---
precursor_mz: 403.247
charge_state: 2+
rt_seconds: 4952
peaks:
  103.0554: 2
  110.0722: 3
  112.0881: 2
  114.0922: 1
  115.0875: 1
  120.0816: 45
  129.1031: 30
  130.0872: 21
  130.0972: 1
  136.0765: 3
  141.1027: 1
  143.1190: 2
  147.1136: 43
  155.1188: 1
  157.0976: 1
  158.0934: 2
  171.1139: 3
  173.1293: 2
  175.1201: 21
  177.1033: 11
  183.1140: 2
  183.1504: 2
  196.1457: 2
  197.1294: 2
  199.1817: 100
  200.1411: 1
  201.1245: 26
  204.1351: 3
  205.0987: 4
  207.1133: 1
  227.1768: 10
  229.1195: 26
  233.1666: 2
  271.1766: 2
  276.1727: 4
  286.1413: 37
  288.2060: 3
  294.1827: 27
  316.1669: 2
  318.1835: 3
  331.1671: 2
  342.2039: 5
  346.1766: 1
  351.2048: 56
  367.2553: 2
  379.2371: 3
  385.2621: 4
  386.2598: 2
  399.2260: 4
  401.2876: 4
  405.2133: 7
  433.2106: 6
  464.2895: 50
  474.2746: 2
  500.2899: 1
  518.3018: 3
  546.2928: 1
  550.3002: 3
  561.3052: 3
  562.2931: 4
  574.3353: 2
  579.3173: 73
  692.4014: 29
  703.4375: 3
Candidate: LIDIGFK (confident)
Molecular formula: C39H64N8O10
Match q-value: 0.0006
Source protein: 2-isopropylmalate synthase (LEU4, Q5AB86)
Order not shown by the fragments: none
Ions assigned:
mz,ion
199.1817,a2
579.3173,y5
351.2048,y3
464.2895,y4
120.0816,immonium F
147.1136,y1
286.1413,int. DIG
129.1031,y1-H2O
692.4014,y6
294.1827,y2
201.1245,int. ID-CO
229.1195,int. ID
130.0872,y1-NH3
177.1033,int. GF-CO
227.1768,b2
433.2106,int. DIGF
342.2039,b3
276.1727,y2-H2O
205.0987,int. GF
399.2260,int. IDIG
562.2931,y5-NH3
561.3052,y5-H2O
171.1139,int. IG
318.1835,int. IGF
143.1190,int. IG-CO

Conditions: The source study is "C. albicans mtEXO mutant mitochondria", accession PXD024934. Sample: Candida albicans. Experimental condition: material: isolated mitochondria; extract: FASP trypsin digest. Proteolysis was carried out with trypsin. Setup: LTQ Orbitrap Elite, HCD.